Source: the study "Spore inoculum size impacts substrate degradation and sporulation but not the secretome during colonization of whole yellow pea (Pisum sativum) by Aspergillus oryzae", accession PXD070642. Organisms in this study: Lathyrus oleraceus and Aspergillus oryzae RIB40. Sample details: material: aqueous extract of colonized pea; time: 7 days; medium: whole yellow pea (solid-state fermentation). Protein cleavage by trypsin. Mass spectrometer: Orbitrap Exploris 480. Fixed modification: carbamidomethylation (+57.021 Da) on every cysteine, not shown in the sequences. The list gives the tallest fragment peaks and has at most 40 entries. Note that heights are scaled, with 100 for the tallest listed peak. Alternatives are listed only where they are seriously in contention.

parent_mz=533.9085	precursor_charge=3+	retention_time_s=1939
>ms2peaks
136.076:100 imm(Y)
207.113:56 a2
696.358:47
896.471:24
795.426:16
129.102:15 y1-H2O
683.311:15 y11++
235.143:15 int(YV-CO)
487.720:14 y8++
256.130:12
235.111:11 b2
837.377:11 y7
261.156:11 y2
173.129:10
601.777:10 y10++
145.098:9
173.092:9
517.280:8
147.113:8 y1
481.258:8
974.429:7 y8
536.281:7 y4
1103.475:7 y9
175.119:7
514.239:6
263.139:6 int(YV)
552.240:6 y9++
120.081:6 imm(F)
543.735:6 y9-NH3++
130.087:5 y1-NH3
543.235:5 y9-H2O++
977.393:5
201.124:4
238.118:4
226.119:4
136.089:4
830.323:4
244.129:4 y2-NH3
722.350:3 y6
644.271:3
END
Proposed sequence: AYYVEHDADFQNK [confident, 99%]
Precursor mass error: +2.2 ppm
Cleavages seen: 9 of 12
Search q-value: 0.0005
Protein match: SspA (sspA, C5H8J4)
Species: Aspergillus oryzae
Termini: one end was not made by the enzyme